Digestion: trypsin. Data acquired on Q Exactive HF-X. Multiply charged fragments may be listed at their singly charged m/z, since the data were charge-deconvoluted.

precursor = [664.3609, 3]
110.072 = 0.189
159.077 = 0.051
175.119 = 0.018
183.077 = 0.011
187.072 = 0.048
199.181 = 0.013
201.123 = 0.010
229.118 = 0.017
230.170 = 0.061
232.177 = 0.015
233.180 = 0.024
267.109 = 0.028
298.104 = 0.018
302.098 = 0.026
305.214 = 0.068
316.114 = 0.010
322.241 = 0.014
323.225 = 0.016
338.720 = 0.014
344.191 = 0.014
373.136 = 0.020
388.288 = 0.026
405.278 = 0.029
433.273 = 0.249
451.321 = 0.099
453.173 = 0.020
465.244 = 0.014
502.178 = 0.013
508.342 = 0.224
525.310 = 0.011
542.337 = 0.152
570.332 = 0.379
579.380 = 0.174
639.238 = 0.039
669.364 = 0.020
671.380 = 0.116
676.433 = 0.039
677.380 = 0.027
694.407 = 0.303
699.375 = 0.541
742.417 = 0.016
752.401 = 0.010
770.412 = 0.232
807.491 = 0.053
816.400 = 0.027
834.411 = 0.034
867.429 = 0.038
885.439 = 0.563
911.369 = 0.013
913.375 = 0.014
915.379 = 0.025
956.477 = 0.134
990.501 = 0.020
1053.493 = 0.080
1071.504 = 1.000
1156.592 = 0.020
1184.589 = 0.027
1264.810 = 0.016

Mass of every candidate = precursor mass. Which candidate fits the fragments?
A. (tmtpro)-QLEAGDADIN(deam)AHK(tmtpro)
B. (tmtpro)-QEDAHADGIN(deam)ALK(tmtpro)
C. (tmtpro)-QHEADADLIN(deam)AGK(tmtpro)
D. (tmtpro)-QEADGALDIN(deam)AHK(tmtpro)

C = (tmtpro)-QHEADADLIN(deam)AGK(tmtpro). The b and y ion matches total 2 for A, 5 for B, 13 for C and 2 for D.

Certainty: high
Annotated peaks:
imm(H): 110.07
internal-AD-CO: 159.08
internal-AD: 187.07
internal-DL-CO: 201.12
internal-DL: 229.12
internal-HE: 267.11
internal-EAD-H2O: 298.10
internal-DAD: 302.10
intact tag: 305.21
internal-EAD: 316.11
internal-ADAD: 373.14
a1: 405.28
b1: 433.27
y1: 451.32
internal-HEAD: 453.17
y2: 508.34
a2: 542.34
b2: 570.33
y3: 579.38
a3: 671.38
y4-NH3: 677.38
y4: 694.41
b3: 699.38
a4: 742.42
b4-H2O: 752.40
b4: 770.41
y5: 807.49
b5-H2O: 867.43
b5: 885.44
b6: 956.48
b7-H2O: 1053.49
b7: 1071.50
a8: 1156.59
b8: 1184.59